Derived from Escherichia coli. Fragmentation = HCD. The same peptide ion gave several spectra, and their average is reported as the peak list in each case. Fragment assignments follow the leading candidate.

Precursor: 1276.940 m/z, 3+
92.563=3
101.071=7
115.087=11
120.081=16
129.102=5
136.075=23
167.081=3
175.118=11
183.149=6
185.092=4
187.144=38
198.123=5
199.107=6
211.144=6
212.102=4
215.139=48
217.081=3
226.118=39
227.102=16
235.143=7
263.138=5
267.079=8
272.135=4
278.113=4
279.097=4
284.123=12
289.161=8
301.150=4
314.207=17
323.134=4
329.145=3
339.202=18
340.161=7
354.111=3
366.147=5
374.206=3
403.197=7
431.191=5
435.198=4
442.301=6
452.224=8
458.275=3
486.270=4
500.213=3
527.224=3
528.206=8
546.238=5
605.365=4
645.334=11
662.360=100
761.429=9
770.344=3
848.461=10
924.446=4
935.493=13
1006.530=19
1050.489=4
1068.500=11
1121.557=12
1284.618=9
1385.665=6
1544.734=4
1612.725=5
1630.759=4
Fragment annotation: 662.360: y5, 215.139: int. TL, 226.118: int. PQ, 187.144: int. TL-CO, 136.075: imm Y, 1006.530: y9, 339.202: int. PQL, 314.207: int. TLV, 227.102: int. PE, 120.081: imm F, 935.493: y8, 1121.557: y10, 284.123: int. PEG, 175.118: y1, 645.334: y5-NH3, 1068.500: b10, 848.461: y7, 761.429: y6, 1284.618: y11, 267.079: int. YC, 452.224: y3, 289.161: y2, 101.071: imm Q, 340.161: int. NPQ, 235.143: int. VY-CO, 199.107: int. PE-CO, 211.144: int. PL, 183.149: int. PL-CO, 1385.665: y12, 442.301: b4, 431.191: int. PEGF, 263.138: int. VY, 198.123: int. PQ-CO, 366.147: int. VYC, 1612.725: b15, 272.135: y2-NH3, 486.270: int. PQLF, 1630.759: y15, 605.365: b5, 185.092: int. SP, 1050.489: b10-H2O, 924.446: b8, 279.097: int. YD, 435.198: y3-NH3, 278.113: int. YN, 212.102: int. NP, 217.081: int. SE, 167.081: int. SP-H2O, 374.206: int. PLY, 354.111: int. YCS
Peptide call: KTLVYCSEGSPEGFNPQLFTSGTTYDASSVPLYNR, probability 99%
PTMs: none | Calculated monoisotopic mass: 3827.7989 Da | Matched intensity: 90% | Cleavages seen: 17 of 34 | Organism: Escherichia coli | Order not fixed by the main ion series: K1-V4, C6-E8, G9-S10, P11-N15, P16-T20, S21-T23, P31-L32